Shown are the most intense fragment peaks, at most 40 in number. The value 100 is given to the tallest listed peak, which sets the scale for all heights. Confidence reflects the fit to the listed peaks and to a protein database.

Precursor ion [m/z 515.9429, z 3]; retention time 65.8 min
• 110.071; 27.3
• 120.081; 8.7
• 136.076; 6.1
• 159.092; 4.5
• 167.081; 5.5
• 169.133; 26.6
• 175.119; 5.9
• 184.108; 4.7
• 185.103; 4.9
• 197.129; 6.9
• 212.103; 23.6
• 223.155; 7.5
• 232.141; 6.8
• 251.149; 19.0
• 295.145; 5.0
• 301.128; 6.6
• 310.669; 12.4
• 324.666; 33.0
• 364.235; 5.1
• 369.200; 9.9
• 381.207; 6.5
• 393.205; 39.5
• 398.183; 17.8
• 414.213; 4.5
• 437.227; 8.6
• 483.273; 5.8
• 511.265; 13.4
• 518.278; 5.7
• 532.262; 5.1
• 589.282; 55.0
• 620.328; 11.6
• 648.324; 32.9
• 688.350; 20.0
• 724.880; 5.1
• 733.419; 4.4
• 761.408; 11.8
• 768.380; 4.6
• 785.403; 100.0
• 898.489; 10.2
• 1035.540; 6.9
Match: AFLQSTHLAHHQR, very low
Identified fragments:
110.071 immonium H
120.081 immonium F
175.119 y1
223.155 int(HL-CO)
251.149 int(HL)
324.666 y5 2+
381.207 y6 2+
393.205 b7 2+
648.324 b6
761.408 y6
768.380 b7-NH3
785.403 b7
898.489 b8

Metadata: Sample organism: Bos taurus. The sample: strain: German Holstein; material: kidney cortex and medulla; medium: total mixed ration, 15% crude protein. Digestion protease: trypsin. The instrument in this experiment was Q Exactive HF.